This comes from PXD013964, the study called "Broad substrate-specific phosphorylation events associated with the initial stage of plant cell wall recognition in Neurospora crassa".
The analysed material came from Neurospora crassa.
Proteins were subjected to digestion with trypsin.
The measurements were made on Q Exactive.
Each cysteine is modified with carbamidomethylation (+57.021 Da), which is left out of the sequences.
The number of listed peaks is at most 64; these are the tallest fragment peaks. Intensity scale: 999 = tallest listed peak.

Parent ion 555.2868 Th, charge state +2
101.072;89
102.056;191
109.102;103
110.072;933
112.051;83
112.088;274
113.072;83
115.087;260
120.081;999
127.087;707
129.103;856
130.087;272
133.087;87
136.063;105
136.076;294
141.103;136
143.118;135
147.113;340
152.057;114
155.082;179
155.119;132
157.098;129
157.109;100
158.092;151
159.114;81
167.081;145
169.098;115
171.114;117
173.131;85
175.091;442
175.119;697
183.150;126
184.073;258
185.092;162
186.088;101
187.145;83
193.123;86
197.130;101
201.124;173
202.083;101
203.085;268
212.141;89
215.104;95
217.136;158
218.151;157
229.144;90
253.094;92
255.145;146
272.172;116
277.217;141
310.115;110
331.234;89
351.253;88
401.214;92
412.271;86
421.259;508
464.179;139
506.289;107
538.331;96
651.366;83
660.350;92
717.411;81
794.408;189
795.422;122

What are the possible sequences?
AMISNFDIAK (prob. 99%)

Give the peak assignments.
Imm-F 120.081; y1-H2O 129.103; a2 175.091; y1 147.113; y1-NH3 130.087; b2 203.085; y7 794.408; y2-NH3 201.124; y2 218.151; int SNFD 464.179; y3 331.234

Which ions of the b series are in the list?
b2.

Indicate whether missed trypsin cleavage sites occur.
None were missed.